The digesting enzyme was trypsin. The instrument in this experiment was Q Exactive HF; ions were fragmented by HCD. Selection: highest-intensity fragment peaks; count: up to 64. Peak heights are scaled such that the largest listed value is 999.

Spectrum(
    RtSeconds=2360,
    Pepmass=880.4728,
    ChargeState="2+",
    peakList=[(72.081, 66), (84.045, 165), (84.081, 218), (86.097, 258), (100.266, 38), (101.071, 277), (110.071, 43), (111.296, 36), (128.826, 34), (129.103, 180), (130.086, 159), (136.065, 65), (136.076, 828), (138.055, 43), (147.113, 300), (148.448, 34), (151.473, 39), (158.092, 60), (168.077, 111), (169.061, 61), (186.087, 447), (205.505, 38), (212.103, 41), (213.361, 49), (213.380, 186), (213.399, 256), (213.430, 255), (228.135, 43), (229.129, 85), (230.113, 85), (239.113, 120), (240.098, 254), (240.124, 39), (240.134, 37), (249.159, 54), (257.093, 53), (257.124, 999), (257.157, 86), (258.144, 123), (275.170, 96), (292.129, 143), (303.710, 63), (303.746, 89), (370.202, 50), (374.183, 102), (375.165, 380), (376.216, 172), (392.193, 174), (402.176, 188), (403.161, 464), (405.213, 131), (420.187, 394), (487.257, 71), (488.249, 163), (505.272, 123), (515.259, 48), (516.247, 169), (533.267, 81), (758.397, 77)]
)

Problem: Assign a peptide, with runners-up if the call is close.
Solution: QGAYIVDVRPGVETQK
ID confidence: 99%
Alternative assignments: nothing close

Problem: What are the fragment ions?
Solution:
72.081  immonium V
84.045  immonium E-H2O
84.081  immonium K-NH3
86.097  immonium L/I
101.071  a1
129.103  y1-H2O
130.086  y1-NH3
136.076  immonium Y
147.113  y1
158.092  a2
168.077  b2-H2O
169.061  b2-NH3
186.087  b2
212.103  internal TQ-H2O
229.129  a3
230.113  internal TQ
239.113  b3-H2O
240.098  b3-NH3
257.124  b3
258.144  y2-NH3
275.170  y2
292.129  internal GAY
376.216  y3
392.193  a4
402.176  b4-H2O
403.161  b4-NH3
405.213  internal GAYI
420.187  b4
487.257  y4-H2O
505.272  a5
515.259  b5-H2O
516.247  b5-NH3
533.267  b5
758.397  y7

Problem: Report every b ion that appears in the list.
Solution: b2, b3, b4 and b5.